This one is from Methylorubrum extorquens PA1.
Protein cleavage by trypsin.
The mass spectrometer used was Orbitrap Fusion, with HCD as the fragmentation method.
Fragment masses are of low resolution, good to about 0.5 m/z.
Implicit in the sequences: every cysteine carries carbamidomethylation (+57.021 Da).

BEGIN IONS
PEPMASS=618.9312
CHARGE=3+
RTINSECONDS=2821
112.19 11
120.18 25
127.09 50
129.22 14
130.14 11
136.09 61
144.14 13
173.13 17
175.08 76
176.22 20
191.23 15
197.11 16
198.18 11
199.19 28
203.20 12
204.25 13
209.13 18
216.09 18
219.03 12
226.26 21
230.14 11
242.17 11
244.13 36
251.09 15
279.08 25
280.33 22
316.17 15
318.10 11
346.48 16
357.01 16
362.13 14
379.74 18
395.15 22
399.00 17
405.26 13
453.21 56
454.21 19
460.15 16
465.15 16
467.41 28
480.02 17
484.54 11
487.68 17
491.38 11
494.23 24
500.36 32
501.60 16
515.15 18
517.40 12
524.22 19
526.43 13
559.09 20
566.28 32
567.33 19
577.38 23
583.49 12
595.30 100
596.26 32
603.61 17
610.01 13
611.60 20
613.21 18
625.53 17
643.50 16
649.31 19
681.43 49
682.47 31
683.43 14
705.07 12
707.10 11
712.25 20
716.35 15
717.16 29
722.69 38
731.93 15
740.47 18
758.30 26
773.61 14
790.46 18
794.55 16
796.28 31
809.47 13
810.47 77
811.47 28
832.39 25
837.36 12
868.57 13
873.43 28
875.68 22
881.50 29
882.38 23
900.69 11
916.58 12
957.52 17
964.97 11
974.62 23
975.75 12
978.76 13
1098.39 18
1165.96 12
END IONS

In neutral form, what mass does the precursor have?
1853.772 Da, from (m/z − 1.00728) × 3.

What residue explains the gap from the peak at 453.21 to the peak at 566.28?
The gap is 113.07, which matches leucine or isoleucine (L/I), residue mass 113.08.

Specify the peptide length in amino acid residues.
Peptide length = 16 residues.

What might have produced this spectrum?
HAADEAYDTAEDIYDR (near certain)

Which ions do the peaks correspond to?
595.30 = b6; 810.47 = y6; 175.08 = y1; 136.09 = Y immonium; 453.21 = y3; 681.43 = y5; 566.28 = y4; 596.26 = b6 13C; 881.50 = y7; 811.47 = y6 13C; 873.43 = b8; 758.30 = b7; 395.15 = b4; 524.22 = b5; 454.21 = y3 13C; 613.21 = p-H2O+++; 379.74 = b7++; 209.13 = b2; 487.68 = b9++

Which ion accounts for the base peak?
mz=595.30; ion=b6; description=the first 6 residues (HAADEA), charge 1+

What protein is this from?
CsbD family protein (KEC54_14145, A0A1P8QU50), residues 57 to 72.

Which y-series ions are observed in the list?
y1, y3, y4, y5, y6 and y7.

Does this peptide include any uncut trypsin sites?
No missed sites.